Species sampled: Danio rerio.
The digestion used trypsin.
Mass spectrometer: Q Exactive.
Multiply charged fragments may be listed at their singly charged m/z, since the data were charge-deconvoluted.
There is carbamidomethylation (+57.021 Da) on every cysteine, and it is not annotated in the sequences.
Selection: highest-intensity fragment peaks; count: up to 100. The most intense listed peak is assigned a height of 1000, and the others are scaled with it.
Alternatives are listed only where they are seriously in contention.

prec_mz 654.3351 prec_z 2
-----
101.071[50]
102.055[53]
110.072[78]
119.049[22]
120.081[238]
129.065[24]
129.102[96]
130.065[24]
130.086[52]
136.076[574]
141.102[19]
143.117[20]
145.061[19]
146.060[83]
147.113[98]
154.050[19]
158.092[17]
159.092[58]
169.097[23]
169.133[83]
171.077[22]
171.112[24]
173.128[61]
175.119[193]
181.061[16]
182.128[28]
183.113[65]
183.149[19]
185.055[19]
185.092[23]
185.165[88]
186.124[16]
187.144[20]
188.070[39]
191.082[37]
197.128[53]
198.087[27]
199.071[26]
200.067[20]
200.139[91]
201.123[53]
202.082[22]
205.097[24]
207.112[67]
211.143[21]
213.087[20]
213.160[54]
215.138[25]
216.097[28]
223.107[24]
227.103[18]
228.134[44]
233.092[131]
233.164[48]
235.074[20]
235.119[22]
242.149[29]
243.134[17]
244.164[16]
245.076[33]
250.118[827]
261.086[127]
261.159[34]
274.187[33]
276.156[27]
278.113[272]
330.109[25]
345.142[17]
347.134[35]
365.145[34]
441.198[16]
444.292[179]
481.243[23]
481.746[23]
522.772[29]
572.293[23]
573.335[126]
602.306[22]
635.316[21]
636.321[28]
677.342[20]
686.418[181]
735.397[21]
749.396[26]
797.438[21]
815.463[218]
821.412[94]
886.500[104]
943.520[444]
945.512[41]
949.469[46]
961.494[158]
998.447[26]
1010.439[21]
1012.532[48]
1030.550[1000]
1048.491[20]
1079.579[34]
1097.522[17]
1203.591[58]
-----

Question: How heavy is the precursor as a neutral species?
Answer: By the relation M = (m/z − 1.00728) × 2, M is 1306.656 Da.

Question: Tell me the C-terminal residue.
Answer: Arginine, R.

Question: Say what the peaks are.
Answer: 1030.550 = y10; 250.118 = a2; 136.076 = immonium Y; 943.520 = y9; 278.113 = b2; 815.463 = y7; 175.119 = y1; 686.418 = y6; 444.292 = y4; 261.086 = b2-NH3; 573.335 = y5; 886.500 = y8; 185.165 = int. LV-CO; 213.160 = int. LV; 102.055 = immonium E; 101.071 = int. GA-CO; 347.134 = b3-H2O; 365.145 = b3; 274.187 = y2; 216.097 = int. SGA; 198.087 = int. SGA-H2O; 215.138 = int. EL-CO; 129.065 = int. GA; 171.112 = int. GL; 143.117 = int. GL-CO; 145.061 = int. SG; 158.092 = y1-NH3; 243.134 = int. EL; 345.142 = int. SGAE

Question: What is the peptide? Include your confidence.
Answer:
1. NYSGAELEGLVR: 0.99

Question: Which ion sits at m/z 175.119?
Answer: m/z 175.119: y1, the last residue (R), charge 1+.

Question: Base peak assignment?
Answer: What appears at m/z 1030.550 is y10, namely the last 10 residues (SGAELEGLVR), charge 1+.